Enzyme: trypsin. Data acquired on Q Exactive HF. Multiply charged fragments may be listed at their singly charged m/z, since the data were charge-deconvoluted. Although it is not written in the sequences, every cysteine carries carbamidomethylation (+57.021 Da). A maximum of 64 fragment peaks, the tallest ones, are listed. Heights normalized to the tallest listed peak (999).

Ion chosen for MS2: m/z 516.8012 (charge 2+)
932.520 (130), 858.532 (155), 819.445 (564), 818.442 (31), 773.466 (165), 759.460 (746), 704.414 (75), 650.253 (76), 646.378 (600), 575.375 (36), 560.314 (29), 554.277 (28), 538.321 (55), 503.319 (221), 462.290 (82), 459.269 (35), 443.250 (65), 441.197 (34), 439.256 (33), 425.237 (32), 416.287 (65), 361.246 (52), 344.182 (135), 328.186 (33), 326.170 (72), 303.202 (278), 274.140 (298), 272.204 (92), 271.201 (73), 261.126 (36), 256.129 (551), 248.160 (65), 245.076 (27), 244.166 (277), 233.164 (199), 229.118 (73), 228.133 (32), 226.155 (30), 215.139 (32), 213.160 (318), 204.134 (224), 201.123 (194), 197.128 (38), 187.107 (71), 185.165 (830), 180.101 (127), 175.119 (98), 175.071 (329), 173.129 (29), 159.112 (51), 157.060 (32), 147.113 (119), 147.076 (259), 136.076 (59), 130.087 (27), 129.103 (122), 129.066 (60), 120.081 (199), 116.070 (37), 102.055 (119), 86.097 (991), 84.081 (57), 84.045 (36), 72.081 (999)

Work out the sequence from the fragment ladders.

The precursor, m/z 516.8012 with charge state 2+, has neutral mass 1031.588 Da.

The y ions, taken from the C-terminus, build up from water plus a proton (19.018):
y1 147.113: +128.095 = K
y2 204.134: +57.021 = G
y3 303.202: +99.068 = V
y4 416.287: +113.085 = L/I
y5 503.319: +87.032 = S
y6 646.378: +143.059 = E(+14.02)
y7 759.460: +113.082 = L/I
y8 858.532: +99.072 = V
What is left from the last y ion to MH+: 174.06 = perhaps S + S

The b series is read from the N-terminus and starts from a proton (1.007):
b2 175.071: +174.064 = perhaps S + S
b3 274.140: +99.069 = V

Sequence with mass gaps: {174.064}VLE(+14.02)SLVGK. L = Leu or Ile.

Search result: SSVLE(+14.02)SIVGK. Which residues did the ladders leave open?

174.064: SS, 174.064 by calculation
Peptide mass: 1031.586 Da (calculated).

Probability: 0.90
Matched peaks:
y1	147.11
y2	204.13
y3	303.20
y4	416.29
y5	503.32
y6	646.38
y7	759.46
y8	858.53
b2	175.07
b3	274.14
y1-H2O	129.10
y1-NH3	130.09
y2-NH3	187.11
b2-H2O	157.06
b3-H2O	256.13
a2	147.08
internal SI-CO	173.13
internal VL-CO	185.17
internal SI	201.12
internal VL	213.16
internal LE(+14.02)S-H2O	326.17
internal LE(+14.02)S	344.18
internal SVLE(+14.02)	443.25
immonium V	72.08
immonium K-NH3	84.08
immonium L/I	86.10